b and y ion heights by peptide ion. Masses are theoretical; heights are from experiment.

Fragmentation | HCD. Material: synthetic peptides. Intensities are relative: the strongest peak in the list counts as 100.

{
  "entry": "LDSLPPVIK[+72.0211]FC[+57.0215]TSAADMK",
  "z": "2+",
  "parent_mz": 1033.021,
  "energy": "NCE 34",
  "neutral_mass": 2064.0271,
  "msms": [[147.113, 39, "y1"], [229.118, 88, "b2"], [278.153, 75, "y2"], [316.150, 100, "b3"], [393.180, 29, "y3"], [464.217, 19, "y4"], [535.254, 16, "y5"], [622.286, 20, "y6"], [722.408, 9, "b7"], [723.334, 20, "y7"]]
}

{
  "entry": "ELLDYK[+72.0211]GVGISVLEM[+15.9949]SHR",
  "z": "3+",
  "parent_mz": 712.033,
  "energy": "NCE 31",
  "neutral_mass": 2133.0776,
  "msms": [[175.119, 56, "y1"], [243.134, 100, "b2"], [394.690, 17, "y6²⁺"], [399.210, 31, "y3"], [446.227, 3, "b7²⁺"], [471.245, 18, "b4"], [524.271, 8, "b9²⁺"], [546.245, 9, "y4"], [572.793, 26, "y10²⁺"], [622.327, 18, "y11²⁺"], [624.330, 18, "b11²⁺"], [650.838, 76, "y12²⁺"], [675.288, 43, "y5"], [730.406, 4, "b13²⁺"], [750.896, 43, "y13²⁺"], [788.372, 74, "y6"], [832.427, 52, "y14²⁺"], [834.424, 13, "b6"], [887.440, 5, "y7"], [889.941, 32, "y15²⁺"], [946.483, 27, "y16²⁺"], [974.472, 77, "y8"], [990.514, 10, "b8"], [1047.536, 3, "b9"], [1087.556, 24, "y9"], [1144.578, 89, "y10"], [1300.668, 9, "y12"], [1346.720, 7, "b12"]]
}

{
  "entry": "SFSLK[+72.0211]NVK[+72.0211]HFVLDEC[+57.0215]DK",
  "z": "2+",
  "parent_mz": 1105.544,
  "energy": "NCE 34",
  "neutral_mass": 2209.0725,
  "msms": [[147.113, 8, "y1"], [235.108, 20, "b2"], [262.140, 10, "y2"], [322.140, 23, "b3"], [435.224, 2, "b4"], [635.340, 3, "b5"], [749.383, 2, "b6"], [848.451, 4, "b7"], [1162.520, 100, "y9"], [1185.626, 5, "b9"], [1332.695, 6, "b10"], [1431.763, 4, "b11"], [1659.874, 2, "b13"]]
}

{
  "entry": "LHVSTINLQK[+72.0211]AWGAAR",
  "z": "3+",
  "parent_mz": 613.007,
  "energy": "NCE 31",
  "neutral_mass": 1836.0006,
  "msms": [[175.119, 71, "y1"], [246.156, 20, "y2"], [251.150, 42, "b2"], [280.651, 1, "y5²⁺"], [317.193, 10, "y3"], [350.219, 32, "b3"], [374.215, 59, "y4"], [416.227, 8, "y7²⁺"], [437.251, 3, "b4"], [439.758, 2, "b8²⁺"], [480.257, 3, "y8²⁺"], [503.788, 2, "b9²⁺"], [538.298, 25, "b5"], [560.294, 67, "y5"], [603.846, 13, "b10²⁺"], [631.331, 100, "y6"], [650.362, 2, "y11²⁺"], [651.382, 19, "b6"], [765.425, 39, "b7"], [831.447, 58, "y7"], [878.509, 12, "b8"], [959.506, 18, "y8"], [1006.568, 10, "b9"], [1072.590, 6, "y9"], [1186.633, 1, "y10"], [1277.721, 4, "b11"]]
}